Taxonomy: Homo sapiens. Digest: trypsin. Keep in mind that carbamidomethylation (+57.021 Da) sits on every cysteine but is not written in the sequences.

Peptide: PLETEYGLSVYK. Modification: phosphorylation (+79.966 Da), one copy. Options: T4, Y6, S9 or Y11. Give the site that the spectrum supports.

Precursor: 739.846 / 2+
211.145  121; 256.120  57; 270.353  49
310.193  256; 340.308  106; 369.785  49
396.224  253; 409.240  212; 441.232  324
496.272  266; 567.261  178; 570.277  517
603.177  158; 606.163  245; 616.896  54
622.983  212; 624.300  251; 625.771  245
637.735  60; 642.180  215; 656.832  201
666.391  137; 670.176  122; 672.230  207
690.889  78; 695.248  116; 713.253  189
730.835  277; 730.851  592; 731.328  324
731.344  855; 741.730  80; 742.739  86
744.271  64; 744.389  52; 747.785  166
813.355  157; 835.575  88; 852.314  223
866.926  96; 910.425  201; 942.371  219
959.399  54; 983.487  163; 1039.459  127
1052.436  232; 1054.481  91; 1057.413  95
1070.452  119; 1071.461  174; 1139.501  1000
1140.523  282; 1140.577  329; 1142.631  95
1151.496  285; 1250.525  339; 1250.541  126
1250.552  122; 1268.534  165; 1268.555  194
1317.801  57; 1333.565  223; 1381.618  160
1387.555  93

PLETEY(ph)GLSVYK, modified at Y6. The evidence from b4 at 441.232 and b5 at 570.277 fits Y6 and not T4. Localization to Y6 is in line with y4 at 496.272 and y6 at 666.391; localization to S9 is not. Localization to Y6 is in line with y3 at 409.240, y4 at 496.272 and y6 at 666.391; localization to Y11 is not.

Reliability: high
Peak annotations:
1139.501	y9
570.277	b5
441.232	b4
731.328	p-17^2+
1151.496	b10-18
730.835	p-18^2+
496.272	y4
625.771	y10-18^2+
1052.436	b9-18
852.314	b7-18
409.240	y3
1268.555	y10
1381.618	y11
666.391	y6
1250.541	y10-18
211.145	b2
1070.452	b9